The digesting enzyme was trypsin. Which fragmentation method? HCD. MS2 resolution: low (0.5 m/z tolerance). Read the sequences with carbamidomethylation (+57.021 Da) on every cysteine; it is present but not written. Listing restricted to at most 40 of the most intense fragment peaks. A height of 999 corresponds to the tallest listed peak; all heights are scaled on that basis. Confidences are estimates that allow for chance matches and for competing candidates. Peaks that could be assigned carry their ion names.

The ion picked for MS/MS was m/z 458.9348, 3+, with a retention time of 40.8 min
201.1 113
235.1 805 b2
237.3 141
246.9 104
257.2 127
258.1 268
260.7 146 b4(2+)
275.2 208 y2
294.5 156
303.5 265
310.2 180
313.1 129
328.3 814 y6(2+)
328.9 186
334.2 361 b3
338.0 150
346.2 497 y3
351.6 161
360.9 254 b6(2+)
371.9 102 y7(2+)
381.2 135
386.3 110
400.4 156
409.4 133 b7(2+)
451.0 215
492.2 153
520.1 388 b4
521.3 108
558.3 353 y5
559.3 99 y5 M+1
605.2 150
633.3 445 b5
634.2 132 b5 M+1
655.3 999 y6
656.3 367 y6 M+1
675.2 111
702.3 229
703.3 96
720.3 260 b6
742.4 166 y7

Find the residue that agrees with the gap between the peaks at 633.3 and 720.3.
The peaks are 87.0 apart, matching serine (S) with residue mass 87.0.

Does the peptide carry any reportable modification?
Negative.

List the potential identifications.
PHVWLSPVLAQK (0.99)

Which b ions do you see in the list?
b2, b3, b4, b5, b6 and b7.

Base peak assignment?
What appears at m/z 655.3 is y6, namely the last 6 residues (PVLAQK), charge 1+.

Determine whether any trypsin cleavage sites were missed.
Missed cleavages: none.